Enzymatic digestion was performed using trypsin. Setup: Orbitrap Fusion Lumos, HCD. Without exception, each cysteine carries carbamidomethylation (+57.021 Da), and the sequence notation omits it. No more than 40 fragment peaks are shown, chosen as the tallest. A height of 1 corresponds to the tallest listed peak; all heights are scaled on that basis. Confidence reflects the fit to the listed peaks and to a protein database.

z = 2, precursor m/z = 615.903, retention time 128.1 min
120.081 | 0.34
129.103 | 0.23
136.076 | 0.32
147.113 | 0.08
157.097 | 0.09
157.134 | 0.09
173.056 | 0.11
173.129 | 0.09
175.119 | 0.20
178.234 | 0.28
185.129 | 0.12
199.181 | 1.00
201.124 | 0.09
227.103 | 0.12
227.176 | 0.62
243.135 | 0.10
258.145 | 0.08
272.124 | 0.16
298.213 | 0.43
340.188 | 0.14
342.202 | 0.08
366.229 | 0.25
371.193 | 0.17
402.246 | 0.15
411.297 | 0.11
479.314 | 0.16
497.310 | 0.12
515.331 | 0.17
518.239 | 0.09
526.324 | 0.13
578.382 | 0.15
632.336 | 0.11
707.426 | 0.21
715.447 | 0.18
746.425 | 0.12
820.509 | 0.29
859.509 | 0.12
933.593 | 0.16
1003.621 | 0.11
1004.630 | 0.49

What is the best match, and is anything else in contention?
LIALLEVLSQK(+4.03)
Conf.: 0.99

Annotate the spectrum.
- 157.134: IA-CO internal
- 173.129: LS-CO internal
- 185.129: IA internal
- 199.181: a2
- 201.124: LS internal
- 227.176: b2
- 243.135: LE internal
- 298.213: b3
- 342.202: LEV internal
- 366.229: y3
- 402.246: y7-NH3^2+
- 411.297: b4
- 479.314: y4
- 578.382: y5
- 707.426: y6
- 820.509: y7
- 933.593: y8
- 1004.630: y9

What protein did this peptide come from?
Filamin-A (FLNA, P21333), residues 77 to 87 (other genes whose proteins hold it: 2).